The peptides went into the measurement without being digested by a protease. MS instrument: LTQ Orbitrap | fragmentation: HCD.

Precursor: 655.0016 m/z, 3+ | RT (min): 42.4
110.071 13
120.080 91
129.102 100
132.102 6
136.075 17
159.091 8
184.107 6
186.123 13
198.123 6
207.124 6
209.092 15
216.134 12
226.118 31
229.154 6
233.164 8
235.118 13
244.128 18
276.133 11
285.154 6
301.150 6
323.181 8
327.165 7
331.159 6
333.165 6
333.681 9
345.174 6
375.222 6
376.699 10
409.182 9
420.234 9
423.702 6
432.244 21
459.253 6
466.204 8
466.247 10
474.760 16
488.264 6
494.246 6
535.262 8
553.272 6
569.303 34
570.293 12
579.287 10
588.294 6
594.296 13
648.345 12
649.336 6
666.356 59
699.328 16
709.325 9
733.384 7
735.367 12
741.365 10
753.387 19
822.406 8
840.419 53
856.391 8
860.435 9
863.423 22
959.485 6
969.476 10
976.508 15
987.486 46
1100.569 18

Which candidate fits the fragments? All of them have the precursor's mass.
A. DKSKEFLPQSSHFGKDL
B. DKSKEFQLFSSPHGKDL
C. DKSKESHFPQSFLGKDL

B fits best. In terms of matched b and y ions, the counts are 9 for A, 20 for B and 8 for C.

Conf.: firm
Annotation: 110.071 is Imm-H | 120.080 is Imm-F | 132.102 is y1 | 186.123 is internal GK | 207.124 is internal PH-CO | 216.134 is a2 | 226.118 is b2-H2O | 235.118 is internal PH | 244.128 is b2 | 276.133 is internal FQ | 285.154 is y5^2 | 301.150 is internal GKD | 323.181 is internal HGK | 327.165 is internal SKE-H2O | 331.159 is b3 | 333.681 is y6^2 | 345.174 is internal SKE | 375.222 is y3 | 409.182 is internal SSPH | 420.234 is internal PHGK | 423.702 is b7-NH3^2 | 432.244 is y4 | 459.253 is b4 | 494.246 is y9^2 | 535.262 is internal PHGKD | 569.303 is y5 | 588.294 is b5 | 648.345 is y6-H2O | 666.356 is y6 | 735.367 is b6 | 753.387 is y7 | 822.406 is y8-H2O | 840.419 is y8 | 860.435 is y15^2 | 863.423 is b7 | 959.485 is b8-NH3 | 969.476 is y9-H2O | 976.508 is b8 | 987.486 is y9 | 1100.569 is y10